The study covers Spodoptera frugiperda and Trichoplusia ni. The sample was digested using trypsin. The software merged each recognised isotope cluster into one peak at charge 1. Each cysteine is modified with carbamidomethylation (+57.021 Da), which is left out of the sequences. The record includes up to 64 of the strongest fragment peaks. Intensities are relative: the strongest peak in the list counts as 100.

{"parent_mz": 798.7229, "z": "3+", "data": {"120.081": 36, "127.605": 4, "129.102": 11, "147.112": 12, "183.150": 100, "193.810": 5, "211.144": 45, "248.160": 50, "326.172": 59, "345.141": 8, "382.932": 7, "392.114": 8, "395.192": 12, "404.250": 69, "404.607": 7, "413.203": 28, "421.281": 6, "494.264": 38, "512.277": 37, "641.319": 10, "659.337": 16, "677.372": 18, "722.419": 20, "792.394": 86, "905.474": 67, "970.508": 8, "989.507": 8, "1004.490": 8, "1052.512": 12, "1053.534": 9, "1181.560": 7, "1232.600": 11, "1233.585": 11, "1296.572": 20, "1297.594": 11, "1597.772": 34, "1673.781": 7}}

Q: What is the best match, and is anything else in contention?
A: PIPIDSVFTQDEM(ox)IDCIGVTK (99%)

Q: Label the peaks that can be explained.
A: Imm-F (120.081), y1-H2O (129.102), y1 (147.112), a2 (183.150), b2 (211.144), y2 (248.160), internal PID (326.172), internal TQD (345.141), internal DEM(ox) (392.114), y4 (404.250), internal PIDS (413.203), b4 (421.281), internal PIDSVF (659.337), y6 (677.372), b7 (722.419), y7 (792.394), y8 (905.474), b9 (970.508), y9 (1052.512), y10 (1181.560), y11 (1296.572)

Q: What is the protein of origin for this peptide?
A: 60S ribosomal protein L3 (LOC113506956, A0A7E5WYP5, Trichoplusia ni), residues 204 to 224.

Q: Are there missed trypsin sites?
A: There are none.